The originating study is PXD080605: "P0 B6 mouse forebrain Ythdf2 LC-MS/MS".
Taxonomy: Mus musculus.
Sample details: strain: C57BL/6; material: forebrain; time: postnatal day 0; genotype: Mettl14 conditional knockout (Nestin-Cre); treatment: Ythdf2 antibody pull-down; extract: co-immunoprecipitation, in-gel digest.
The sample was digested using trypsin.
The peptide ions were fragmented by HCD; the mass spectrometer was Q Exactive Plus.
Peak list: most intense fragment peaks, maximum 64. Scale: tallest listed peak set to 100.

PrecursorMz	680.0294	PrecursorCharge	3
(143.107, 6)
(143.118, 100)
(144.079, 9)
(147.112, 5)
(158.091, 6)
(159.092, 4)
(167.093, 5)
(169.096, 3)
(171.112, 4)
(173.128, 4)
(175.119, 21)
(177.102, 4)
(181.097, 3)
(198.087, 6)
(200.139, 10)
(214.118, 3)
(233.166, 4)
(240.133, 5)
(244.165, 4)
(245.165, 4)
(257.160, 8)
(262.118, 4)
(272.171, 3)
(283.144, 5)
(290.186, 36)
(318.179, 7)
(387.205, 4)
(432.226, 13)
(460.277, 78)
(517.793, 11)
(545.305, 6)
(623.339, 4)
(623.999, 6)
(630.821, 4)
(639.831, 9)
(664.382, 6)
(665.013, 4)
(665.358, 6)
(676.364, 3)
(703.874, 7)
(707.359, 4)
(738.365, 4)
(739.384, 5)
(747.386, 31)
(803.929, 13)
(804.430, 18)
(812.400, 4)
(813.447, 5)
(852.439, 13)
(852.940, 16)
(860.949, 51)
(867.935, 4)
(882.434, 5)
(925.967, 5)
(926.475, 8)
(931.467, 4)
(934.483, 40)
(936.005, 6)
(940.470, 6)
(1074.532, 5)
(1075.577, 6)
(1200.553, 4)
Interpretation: (cam)-LFNLSKEDDVRQYVVR
Posterior probability: 0.85
Alternative assignments: another sequence or form, 0.15
Modifications: carbamidomethylation on the N-terminus
Theoretical neutral mass: 2037.0643 Da
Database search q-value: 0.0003
Protein match: Small ribosomal subunit protein eS6 (Rps6, P62754)
Residues: 144-159
Organism: Mus musculus
Measured neutral mass: 2037.066 Da
Interpreted peaks:
(143.107, 6) [?]
(143.118, 100) [a1]
(144.079, 9) [?]
(147.112, 5) [?]
(158.091, 6) [y1-NH3]
(159.092, 4) [?]
(167.093, 5) [?]
(169.096, 3) [?]
(171.112, 4) [b1]
(173.128, 4) [?]
(175.119, 21) [y1]
(177.102, 4) [?]
(181.097, 3) [?]
(198.087, 6) [?]
(200.139, 10) [?]
(214.118, 3) [?]
(233.166, 4) [?]
(240.133, 5) [?]
(244.165, 4) [?]
(245.165, 4) [?]
(257.160, 8) [y2-NH3]
(262.118, 4) [int FN]
(272.171, 3) [?]
(283.144, 5) [?]
(290.186, 36) [a2]
(318.179, 7) [b2]
(387.205, 4) [?]
(432.226, 13) [b3]
(460.277, 78) [y7^2]
(517.793, 11) [y8^2]
(545.305, 6) [b4]
(623.339, 4) [?]
(623.999, 6) [?]
(630.821, 4) [y10-H2O^2]
(639.831, 9) [y10^2]
(664.382, 6) [y5]
(665.013, 4) [?]
(665.358, 6) [?]
(676.364, 3) [?]
(703.874, 7) [y11^2]
(707.359, 4) [?]
(738.365, 4) [?]
(739.384, 5) [?]
(747.386, 31) [y12^2]
(803.929, 13) [y13^2]
(804.430, 18) [y13^2 13C]
(812.400, 4) [?]
(813.447, 5) [?]
(852.439, 13) [y14-NH3^2]
(852.940, 16) [y14-NH3^2 13C]
(860.949, 51) [y14^2]
(867.935, 4) [?]
(882.434, 5) [?]
(925.967, 5) [y15-NH3^2]
(926.475, 8) [y15-NH3^2 13C]
(931.467, 4) [?]
(934.483, 40) [y15^2]
(936.005, 6) [?]
(940.470, 6) [?]
(1074.532, 5) [?]
(1075.577, 6) [?]
(1200.553, 4) [?]